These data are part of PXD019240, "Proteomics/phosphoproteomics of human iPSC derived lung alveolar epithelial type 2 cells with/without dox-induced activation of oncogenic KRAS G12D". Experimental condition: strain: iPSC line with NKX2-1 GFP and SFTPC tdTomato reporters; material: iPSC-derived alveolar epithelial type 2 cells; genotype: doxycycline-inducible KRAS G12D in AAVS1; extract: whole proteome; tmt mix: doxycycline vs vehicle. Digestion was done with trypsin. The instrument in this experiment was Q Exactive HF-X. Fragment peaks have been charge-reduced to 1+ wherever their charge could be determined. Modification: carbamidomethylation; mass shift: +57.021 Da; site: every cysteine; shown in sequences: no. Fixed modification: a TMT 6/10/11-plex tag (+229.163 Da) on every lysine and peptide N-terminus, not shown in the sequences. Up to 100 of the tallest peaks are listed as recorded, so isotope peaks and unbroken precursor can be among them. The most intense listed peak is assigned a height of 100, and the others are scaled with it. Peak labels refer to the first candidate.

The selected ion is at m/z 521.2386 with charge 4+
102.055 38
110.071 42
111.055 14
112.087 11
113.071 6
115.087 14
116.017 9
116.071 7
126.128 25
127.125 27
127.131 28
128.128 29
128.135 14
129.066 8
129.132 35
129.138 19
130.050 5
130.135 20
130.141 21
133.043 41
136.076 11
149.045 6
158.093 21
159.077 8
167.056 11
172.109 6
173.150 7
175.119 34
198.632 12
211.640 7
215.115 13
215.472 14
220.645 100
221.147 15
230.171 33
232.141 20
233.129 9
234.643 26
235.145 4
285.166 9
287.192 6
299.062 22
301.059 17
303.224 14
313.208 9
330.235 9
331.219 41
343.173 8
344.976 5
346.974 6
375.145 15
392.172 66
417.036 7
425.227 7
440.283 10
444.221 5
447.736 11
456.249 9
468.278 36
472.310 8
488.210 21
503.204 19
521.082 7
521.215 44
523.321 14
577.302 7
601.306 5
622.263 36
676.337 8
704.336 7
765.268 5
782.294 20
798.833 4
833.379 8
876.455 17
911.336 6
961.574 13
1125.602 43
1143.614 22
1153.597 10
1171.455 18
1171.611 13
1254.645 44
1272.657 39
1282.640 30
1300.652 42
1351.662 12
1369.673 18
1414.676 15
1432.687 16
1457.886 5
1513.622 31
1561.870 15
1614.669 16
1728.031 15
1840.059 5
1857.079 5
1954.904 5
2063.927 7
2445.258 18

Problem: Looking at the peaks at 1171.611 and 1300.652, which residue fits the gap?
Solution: Observed 129.041, residue mass 129.043, matched to glutamate (E).

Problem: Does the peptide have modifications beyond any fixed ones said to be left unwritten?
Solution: None to report.

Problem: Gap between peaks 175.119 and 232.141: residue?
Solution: A residue mass of 57.021, that of glycine (G), matches the observed gap of 57.022.

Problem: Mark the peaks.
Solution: 175.119 y1 +R, 232.141 y2 +G, 392.172 y3 +C, 622.263 y5 +TE, 782.294 y6 +C, 911.336 y7 +E, 1171.455 y9 +PY, 1513.622 y12 +GER, 1614.669 y13 +T, 331.219 b1 +T, 468.278 b2 +H, 234.643 b2²⁺, 285.166 b3²⁺ +T, 456.249 b6²⁺ +GER, 1171.611 b8 +PY, 1300.652 b9 +E, 158.093 y1-NH3, 215.115 y2-NH3, 375.145 y3-NH3, 503.204 y4-H2O, 765.268 y6-NH3, 798.833 y13-H2O²⁺, 447.736 b6-NH3²⁺, 1153.597 b8-H2O, 577.302 b8-H2O²⁺, 1282.640 b9-H2O, 303.224 a1, 440.283 a2, 1143.614 a8, 1272.657 a9, 159.077 internal TG, 343.173 internal GER, 444.221 internal TGER, 102.055 E immonium, 110.071 H immonium, 112.087 R-NH3 immonium, 133.043 C(cam) immonium, 136.076 Y immonium, 230.171 tag ion, 126.128 reporter ion, 127.125 reporter ion, 127.131 reporter ion, 128.128 reporter ion, 128.135 reporter ion, 129.132 reporter ion, 129.138 reporter ion, 130.135 reporter ion, 130.141 reporter ion, 235.145 b2²⁺ 13C

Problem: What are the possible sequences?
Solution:
1. THTGERPYECTECGR, confident, 99%

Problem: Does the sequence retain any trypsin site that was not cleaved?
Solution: Missed sites: 0.

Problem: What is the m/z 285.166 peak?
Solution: That's b3²⁺ at m/z 285.166, in other words the first 3 residues (THT), charge 2+.

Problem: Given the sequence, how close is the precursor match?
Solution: The error is -0.2 ppm, given a calculated m/z of 521.2387.